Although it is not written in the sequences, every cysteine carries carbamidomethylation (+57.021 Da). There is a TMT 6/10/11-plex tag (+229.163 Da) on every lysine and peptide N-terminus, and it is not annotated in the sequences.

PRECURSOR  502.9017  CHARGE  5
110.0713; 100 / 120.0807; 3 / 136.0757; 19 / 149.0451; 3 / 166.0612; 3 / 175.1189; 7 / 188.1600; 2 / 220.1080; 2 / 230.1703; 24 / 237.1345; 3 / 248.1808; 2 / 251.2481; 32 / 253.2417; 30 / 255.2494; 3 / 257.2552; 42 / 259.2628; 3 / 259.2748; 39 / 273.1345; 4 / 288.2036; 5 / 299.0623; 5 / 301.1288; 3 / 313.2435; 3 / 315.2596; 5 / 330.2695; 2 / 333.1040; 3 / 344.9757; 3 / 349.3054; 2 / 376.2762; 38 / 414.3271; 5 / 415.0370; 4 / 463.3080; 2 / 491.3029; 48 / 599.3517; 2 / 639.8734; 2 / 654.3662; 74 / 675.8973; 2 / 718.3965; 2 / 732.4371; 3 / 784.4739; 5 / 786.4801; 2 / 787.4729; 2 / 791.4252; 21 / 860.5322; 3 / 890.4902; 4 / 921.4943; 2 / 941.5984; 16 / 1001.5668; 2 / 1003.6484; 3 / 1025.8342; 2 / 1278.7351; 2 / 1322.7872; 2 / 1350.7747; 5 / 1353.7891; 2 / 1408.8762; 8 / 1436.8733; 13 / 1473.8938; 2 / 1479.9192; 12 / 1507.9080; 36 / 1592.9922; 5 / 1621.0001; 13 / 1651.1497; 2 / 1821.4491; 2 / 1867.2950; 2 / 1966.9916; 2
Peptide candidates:
1) KKDFETAIVHYDK (secure, 99%)
Share of listed intensity explained: 62%
Cleavages seen: 7 of 12
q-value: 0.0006
From protein: Stress-induced-phosphoprotein 1 (MGAL_10B006565, A0A8B6HJH3)
Residues: 255-267
Taxon: Mytilus galloprovincialis
Neutral mass: 2509.472 Da
Stretches of unproven order: K1-T6
Annotation: 110.07 = Imm-H; 120.08 = Imm-F; 136.08 = Imm-Y; 230.17 = tag ion; 237.13 = VH internal; 273.13 = HY-CO internal; 301.13 = HY internal; 376.28 = y1; 491.30 = y2; 654.37 = y3; 791.43 = y4; 860.53 = b9++; 890.49 = y5; 1408.88 = a6; 1436.87 = b6; 1479.92 = a7; 1507.91 = b7; 1592.99 = a8; 1621.00 = b8

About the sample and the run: The analysed material came from Mytilus galloprovincialis. The sample: run type: fraction series; material: gills; mixed conditions: control, solvent control (acetone) and TDCPP 10 µg/L at 7 and 28 days; extract: high pH reversed-phase peptide fraction; fraction: fraction 6. Proteins were subjected to digestion with trypsin. The peptides were measured on LTQ Orbitrap Elite.